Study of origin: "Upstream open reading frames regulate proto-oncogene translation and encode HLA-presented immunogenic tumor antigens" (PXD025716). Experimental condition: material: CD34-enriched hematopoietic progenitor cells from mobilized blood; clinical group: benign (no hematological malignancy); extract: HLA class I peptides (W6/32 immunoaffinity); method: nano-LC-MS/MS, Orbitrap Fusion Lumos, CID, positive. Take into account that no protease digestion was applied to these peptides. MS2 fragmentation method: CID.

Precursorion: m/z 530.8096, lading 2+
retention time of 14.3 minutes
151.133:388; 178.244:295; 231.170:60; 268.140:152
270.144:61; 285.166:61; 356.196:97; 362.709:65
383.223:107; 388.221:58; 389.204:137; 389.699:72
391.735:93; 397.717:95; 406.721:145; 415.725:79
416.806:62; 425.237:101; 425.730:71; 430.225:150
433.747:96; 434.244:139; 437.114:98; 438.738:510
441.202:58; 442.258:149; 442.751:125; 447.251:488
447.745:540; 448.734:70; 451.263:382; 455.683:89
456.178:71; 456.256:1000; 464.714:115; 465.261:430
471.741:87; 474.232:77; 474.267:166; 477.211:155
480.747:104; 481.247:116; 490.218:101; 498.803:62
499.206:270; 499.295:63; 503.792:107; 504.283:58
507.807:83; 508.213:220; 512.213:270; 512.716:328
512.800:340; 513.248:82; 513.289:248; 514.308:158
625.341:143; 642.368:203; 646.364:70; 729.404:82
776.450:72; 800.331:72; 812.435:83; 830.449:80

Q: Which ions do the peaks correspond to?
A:
231.17 → y2 +VL
776.45 → y7
285.17 → b2 +QR
514.31 → b4 +TK
642.37 → b5 +Q
729.40 → b6 +S
830.45 → b7 +T
415.73 → b7^2
465.26 → b8^2 +V
268.14 → b2-17
625.34 → b5-17
356.20 → b6-18^2
812.44 → b7-18
406.72 → b7-18^2
456.26 → b8-18^2

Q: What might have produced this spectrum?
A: QRTKQSTVL [near certain, 99%]